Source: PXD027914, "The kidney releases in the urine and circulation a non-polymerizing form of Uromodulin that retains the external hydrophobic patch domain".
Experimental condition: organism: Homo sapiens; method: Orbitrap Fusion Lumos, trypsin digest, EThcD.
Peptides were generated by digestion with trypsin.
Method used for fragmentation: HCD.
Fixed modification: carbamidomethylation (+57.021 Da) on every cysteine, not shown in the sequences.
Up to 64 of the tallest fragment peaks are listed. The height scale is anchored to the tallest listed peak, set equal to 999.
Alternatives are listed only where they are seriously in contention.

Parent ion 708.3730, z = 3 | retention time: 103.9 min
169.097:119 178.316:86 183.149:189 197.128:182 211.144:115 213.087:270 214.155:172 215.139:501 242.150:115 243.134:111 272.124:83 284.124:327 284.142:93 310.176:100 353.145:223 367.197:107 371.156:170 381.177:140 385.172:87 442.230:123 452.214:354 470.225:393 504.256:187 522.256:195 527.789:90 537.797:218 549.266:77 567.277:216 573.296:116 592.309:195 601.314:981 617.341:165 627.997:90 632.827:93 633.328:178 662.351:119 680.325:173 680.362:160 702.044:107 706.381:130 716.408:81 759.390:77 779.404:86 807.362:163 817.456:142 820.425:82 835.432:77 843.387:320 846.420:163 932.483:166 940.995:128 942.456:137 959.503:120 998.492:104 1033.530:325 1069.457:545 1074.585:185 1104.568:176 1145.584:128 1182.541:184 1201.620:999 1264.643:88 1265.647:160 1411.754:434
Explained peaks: 1201.62 y11 | 601.31 y11^2+ | 215.14 a2 | 1411.75 y13 | 470.23 int(PDASV) | 284.12 int(PDA) | 1033.53 y9 | 567.28 int(PDASVP) | 592.31 y11-H2O^2+ | 504.26 y4 | 1104.57 y10 | 371.16 int(PDAS) | 932.48 y8 | 617.34 y5 | 817.46 y7 | 706.38 y13^2+ | 941.00 y18^2+ | 243.13 b2 | 367.20 y3 | 385.17 int(PATD) | 716.41 y6
First choice: ELPDASVPIPATDTVIHYGK [99%]
Modified residues: none
Chemical formula: C96H151N23O31
Monoisotopic mass: 2122.0946 Da
Precursor error: +1.2 ppm
Share of listed intensity explained: 48%
Backbone bonds with an ion: 11 of 19
Residues the ladder does not order: E1-L2, P3-V7, P8-I9, Y18-K20